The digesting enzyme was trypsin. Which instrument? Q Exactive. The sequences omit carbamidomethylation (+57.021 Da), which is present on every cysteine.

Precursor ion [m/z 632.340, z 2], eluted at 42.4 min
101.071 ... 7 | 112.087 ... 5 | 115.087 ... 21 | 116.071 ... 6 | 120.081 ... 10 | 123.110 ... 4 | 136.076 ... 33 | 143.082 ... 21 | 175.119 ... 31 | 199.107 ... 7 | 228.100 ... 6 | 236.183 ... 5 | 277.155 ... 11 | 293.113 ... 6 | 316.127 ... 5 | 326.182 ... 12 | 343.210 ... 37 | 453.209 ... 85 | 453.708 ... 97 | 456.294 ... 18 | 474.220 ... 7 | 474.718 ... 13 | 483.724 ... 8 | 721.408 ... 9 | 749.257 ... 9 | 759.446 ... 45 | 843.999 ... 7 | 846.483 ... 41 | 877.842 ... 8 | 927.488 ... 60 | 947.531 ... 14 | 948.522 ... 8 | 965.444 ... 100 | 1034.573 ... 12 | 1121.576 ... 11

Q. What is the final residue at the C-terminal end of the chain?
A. Arginine [R].

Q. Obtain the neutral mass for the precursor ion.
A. Computed: 1262.665 Da. Method: (m/z − 1.00728) × 2.

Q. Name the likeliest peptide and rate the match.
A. AASSTSGFVIPAR (confidence 99%)

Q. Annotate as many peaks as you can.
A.
y1 +R	175.119
y3 +PA	343.210
y4 +I	456.294
y7 +GFV	759.446
y8 +S	846.483
y9 +T	947.531
y10 +S	1034.573
b2 +AA	143.082
y3-NH3	326.182
a2	115.087
immonium R-NH3	112.087
immonium F	120.081

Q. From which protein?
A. Phosphate/phosphite/phosphonate ABC transporter, periplasmic binding protein (HMPREF9195_00024, A0AA87TFY4, Treponema medium), residues 171 to 183.

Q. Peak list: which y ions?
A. y1, y3, y4, y7, y8, y9 and y10.

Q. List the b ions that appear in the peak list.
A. b2.